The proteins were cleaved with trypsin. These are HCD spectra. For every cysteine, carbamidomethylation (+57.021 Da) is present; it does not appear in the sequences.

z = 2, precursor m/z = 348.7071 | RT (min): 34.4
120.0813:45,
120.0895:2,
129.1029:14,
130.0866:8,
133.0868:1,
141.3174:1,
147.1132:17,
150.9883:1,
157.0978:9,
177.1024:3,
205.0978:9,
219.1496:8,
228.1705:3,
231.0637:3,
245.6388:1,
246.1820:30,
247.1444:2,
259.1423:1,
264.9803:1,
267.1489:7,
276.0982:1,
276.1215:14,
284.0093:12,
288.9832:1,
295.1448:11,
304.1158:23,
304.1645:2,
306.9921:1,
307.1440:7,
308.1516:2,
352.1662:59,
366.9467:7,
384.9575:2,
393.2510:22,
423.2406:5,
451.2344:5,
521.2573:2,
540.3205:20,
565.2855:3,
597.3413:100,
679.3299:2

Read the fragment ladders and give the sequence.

Precursor (2+) at m/z 348.7071: neutral mass 695.400 Da.

y-ion series, C-terminus onward, starting at 19.018 (water plus a proton):
y1 147.1132: +128.0954 = K
y2 246.1820: +99.0688 = V
y3 393.2510: +147.0690 = F
y4 540.3205: +147.0695 = F
y5 597.3413: +57.0208 = G
Step from the last y ion to MH+: 99.07 = V

b-ion ladder, read starting at the N-terminus, from a single proton (1.007):
b 157.0978: +156.0905 = tentatively R, or G + V, order unknown
b 304.1645: +147.0667 = F
b 451.2344: +147.0699 = F
From the final b ion to the whole peptide (MH+ minus water): 227.16 = tentatively K + V, order unknown

The matched sequence, VGFFVK, has a theoretical mass of 695.401 Da.

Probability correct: 0.98
Marked peaks: 597.3413 y5 | 352.1662 internal GFF | 120.0813 immonium F | 246.1820 y2 | 393.2510 y3 | 540.3205 y4 | 147.1132 y1 | 129.1029 a2 | 295.1448 internal FF | 157.0978 b2 | 205.0978 internal GF | 130.0866 y1-17 | 219.1496 internal FV-28 | 267.1489 internal FF-28 | 451.2344 b4 | 423.2406 a4 | 177.1024 internal GF-28 | 228.1705 y2-18 | 247.1444 internal FV | 304.1645 b3